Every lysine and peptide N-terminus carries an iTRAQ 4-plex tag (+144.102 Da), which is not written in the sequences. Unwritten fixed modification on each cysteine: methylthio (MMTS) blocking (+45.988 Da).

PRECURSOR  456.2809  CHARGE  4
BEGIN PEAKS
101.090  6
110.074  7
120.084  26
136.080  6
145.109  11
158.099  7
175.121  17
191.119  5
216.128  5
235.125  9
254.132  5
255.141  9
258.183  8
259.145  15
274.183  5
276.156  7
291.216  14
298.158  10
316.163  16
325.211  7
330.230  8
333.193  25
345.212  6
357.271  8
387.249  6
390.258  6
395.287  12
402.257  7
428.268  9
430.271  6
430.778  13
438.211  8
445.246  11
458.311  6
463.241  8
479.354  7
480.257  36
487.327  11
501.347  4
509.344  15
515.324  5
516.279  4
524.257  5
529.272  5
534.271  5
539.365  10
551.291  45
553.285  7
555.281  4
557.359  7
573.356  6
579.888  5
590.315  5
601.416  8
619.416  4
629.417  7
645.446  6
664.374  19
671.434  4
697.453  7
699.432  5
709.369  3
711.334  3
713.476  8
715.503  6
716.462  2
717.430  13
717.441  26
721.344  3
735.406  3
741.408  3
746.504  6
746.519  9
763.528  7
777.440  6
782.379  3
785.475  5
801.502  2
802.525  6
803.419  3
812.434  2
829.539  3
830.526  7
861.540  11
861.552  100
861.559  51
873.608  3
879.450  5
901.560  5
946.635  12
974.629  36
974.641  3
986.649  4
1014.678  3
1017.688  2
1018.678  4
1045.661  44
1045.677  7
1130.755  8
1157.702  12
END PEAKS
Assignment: KGKDLAILAFGTR, very high, 99%
Chemical formula: C75[13C]9H144N21[15N]3O20 | Calculated monoisotopic mass: 1821.1202 Da | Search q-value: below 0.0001 | Protein's organism: Acidithiobacillus ferrooxidans
Annotated peaks: 175.121 [y1+]; 333.193 [y3+]; 480.257 [y4+]; 551.291 [y5+]; 276.156 [y5++]; 664.374 [y6+]; 746.519 [b3+]; 861.552 [b4+]; 974.641 [b5+]; 1045.677 [b6+]; 579.888 [b7++]; 259.145 [y2-NH3+]; 316.163 [y3-NH3+]; 534.271 [y5-NH3+]; 1017.688 [a6+]; 145.109 [tag ion]

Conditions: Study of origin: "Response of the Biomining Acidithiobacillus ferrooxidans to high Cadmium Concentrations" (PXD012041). In terms of species, the sample is from Acidithiobacillus ferrooxidans ATCC 53993. Recorded for this sample: strain: ATCC 53993; material: cells; itraq mix: control (114), adapted to 100 mM CdSO4 (115), 60 min shock in 75 mM CdSO4 (116). The protease used was trypsin. The mass spectrometer used for acquisition was TripleTOF 5600.